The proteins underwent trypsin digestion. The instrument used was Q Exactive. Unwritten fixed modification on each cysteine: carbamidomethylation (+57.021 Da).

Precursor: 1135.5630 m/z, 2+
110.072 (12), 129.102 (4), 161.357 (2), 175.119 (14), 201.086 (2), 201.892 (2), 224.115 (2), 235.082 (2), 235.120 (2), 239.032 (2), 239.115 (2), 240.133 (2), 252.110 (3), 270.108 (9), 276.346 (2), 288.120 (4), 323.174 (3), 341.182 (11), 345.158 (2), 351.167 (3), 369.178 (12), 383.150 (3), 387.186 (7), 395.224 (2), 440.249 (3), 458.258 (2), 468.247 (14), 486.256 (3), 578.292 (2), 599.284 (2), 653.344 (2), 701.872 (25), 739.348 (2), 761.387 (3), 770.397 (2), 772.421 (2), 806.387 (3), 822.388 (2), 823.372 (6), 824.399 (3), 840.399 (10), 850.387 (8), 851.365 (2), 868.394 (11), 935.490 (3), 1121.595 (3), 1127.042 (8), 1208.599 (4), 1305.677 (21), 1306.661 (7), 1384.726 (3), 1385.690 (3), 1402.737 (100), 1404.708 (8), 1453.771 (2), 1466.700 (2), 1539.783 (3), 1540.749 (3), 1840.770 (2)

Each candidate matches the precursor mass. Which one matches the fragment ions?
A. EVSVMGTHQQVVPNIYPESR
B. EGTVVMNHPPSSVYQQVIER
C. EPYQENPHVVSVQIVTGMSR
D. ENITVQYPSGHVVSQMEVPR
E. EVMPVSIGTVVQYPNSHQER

Option: B; peptide: EGTVVMNHPPSSVYQQVIER. Totals of matched b and y ions: 1 for A, 14 for B, 1 for C, 1 for D and 1 for E.

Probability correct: 0.99
Peak identities: H immonium at 110.072; y1 at 175.119; int. NH-CO at 224.115; int. HP at 235.120; int. NH at 252.110; b3-H2O at 270.108; b3 at 288.120; int. VMN at 345.158; b4-H2O at 369.178; int. MNH at 383.150; b4 at 387.186; a5 at 458.258; b5-H2O at 468.247; b5 at 486.256; b6-H2O at 599.284; y11++ at 653.344; y12++ at 701.872; y13-H2O++ at 761.387; y13++ at 770.397; y6 at 772.421; a8 at 840.399; b8-H2O at 850.387; b8-NH3 at 851.365; b8 at 868.394; y7 at 935.490; y9 at 1121.595; prec-NH3++ at 1127.042; y11 at 1305.677; y12-H2O at 1384.726; y12-NH3 at 1385.690; y12 at 1402.737; y13 at 1539.783